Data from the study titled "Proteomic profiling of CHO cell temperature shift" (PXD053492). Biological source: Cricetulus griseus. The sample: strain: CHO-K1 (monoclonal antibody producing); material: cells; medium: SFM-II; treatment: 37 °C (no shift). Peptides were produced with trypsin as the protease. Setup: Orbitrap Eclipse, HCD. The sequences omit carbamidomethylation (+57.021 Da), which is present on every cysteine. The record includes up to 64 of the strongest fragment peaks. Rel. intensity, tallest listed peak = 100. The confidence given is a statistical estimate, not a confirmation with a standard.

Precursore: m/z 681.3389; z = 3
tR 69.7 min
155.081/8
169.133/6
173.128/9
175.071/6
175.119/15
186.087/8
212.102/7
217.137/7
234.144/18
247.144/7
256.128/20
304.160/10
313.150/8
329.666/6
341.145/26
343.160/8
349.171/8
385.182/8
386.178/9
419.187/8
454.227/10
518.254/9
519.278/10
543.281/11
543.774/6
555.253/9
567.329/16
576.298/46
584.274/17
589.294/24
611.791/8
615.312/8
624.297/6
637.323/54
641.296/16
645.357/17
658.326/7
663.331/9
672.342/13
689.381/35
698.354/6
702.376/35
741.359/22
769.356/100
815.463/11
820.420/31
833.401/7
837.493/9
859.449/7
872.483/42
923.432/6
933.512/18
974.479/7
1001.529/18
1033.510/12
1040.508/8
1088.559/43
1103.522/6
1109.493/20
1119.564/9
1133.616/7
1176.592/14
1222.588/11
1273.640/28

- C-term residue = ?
  The residue is lysine (K).

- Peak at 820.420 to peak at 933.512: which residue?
  A difference of 113.092 is observed; it matches leucine or isoleucine (L/I), residue mass 113.084.

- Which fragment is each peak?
  y2 +SK (234.144); y3 +D (349.171); y5 +GI (519.278); y6 +G (576.298); y7 +L (689.381); y8 +M (820.420); y9 +L (933.512); y11 +GE (1119.564); y12 +G (1176.592); y13 +P (1273.640); y13(2+) (637.323); b3 +NRD (386.178); b5 +PT (584.274); b6 +G (641.296); b7 +Q (769.356); b7(2+) (385.182); b9 +PG (923.432); b11 +GE (1109.493); b11(2+) (555.253); b12 +L (1222.588); b12(2+) (611.791); a7 (741.359); int. PG (155.081); int. GQ (186.087); int. PGG (212.102); int. PTG (256.128); int. PGGE (341.145); int. GGID (343.160); int. PGGEL (454.227)

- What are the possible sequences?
  NRDPTGQPGGELMLGGIDSK (prob. 0.99)

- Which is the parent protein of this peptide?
  Cathepsin D (Ctsd, G3I4W7), residues 230 to 249.

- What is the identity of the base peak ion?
  mz=769.356; ion=b7; description=the first 7 residues (NRDPTGQ), charge 1+